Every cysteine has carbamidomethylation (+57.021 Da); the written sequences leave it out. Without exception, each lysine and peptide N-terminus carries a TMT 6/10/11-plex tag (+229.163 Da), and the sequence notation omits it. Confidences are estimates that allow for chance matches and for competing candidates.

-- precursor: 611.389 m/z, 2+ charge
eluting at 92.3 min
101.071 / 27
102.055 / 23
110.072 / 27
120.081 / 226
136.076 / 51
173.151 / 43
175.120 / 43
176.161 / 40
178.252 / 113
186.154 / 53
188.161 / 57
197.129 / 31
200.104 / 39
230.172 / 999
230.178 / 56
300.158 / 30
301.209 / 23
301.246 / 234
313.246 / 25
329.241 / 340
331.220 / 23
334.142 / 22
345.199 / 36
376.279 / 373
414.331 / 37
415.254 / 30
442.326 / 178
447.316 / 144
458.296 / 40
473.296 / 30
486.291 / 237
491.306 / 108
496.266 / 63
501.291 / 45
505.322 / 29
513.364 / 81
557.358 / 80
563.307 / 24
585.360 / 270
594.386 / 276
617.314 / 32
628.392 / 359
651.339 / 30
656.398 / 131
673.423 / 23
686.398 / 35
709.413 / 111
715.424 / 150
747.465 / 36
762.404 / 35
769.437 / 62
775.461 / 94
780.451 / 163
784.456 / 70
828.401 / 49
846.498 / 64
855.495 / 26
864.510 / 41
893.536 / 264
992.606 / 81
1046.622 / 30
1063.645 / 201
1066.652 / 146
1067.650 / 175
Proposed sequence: VLADFAK [99%]
Bond coverage: 6 of 6; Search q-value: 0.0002; Precursor neutral mass: 1220.763 Da
Peak labels:
376.279 → y1
447.316 → y2
594.386 → y3
709.413 → y4
780.451 → y5
893.536 → y6
329.241 → b1
442.326 → b2
513.364 → b3
628.392 → b4
775.461 → b5
846.498 → b6
301.246 → a1
414.331 → a2
747.465 → a5
300.158 → internal LAD
334.142 → internal ADF
120.081 → Imm-F
230.172 → tag ion

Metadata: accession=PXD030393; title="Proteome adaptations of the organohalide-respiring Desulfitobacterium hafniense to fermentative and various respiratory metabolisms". Sample origin: Desulfitobacterium hafniense DCB-2. Experimental condition: strain: DCB-2; material: cells; extract: OFF-Gel peptide fraction; fraction: 01. Enzymatic digestion was performed using trypsin. The instrument in this experiment was Orbitrap Fusion Lumos; ions were fragmented by HCD.